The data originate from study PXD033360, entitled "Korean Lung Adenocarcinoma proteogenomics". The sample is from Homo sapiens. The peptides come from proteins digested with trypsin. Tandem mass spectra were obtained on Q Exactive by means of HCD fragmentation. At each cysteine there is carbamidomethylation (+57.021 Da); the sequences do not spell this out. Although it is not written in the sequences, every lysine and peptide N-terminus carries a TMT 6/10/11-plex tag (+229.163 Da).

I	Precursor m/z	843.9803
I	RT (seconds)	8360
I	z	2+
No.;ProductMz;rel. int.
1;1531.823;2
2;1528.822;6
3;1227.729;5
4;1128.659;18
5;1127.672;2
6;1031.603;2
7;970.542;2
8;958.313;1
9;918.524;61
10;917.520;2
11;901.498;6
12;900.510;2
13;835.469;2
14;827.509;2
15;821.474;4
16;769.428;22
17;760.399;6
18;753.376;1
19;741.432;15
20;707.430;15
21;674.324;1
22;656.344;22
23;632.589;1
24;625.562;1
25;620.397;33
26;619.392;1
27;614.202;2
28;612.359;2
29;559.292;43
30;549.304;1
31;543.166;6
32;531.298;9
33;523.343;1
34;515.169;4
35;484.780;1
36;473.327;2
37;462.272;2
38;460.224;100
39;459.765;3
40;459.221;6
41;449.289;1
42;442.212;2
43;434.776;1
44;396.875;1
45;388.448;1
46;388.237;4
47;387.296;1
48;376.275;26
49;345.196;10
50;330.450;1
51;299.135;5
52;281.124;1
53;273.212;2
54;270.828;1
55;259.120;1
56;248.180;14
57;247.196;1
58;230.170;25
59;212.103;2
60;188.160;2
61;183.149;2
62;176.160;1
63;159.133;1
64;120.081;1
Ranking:
1. DDVPIPNSPFK	99%
Modified residues: only the fixed ones | Molecular formula: C72[13C]8H125N15[15N]2O22 | Calculated monoisotopic mass: 1685.9394 Da | Mass error: +3.9 ppm | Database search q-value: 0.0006 | Taxon: Homo sapiens | Specificity: one end was not made by the enzyme | Stretches of unproven order: none
What each peak is: y1 376.275; y2 523.343; y3 620.397; y4 707.430; y5 821.474; y6 918.524; y6²⁺ 459.765; y7 1031.603; y8 1128.659; y9 1227.729; b1 345.196; b2 460.224; b3 559.292; b4 656.344; b5 769.428; y6-H2O 900.510; y6-NH3 901.498; b2-H2O 442.212; a3 531.298; a5 741.432; precursor-NH3²⁺ 835.469; int PN 212.103; int PNS-H2O 281.124; int PNS 299.135; imm F 120.081; tag ion 230.170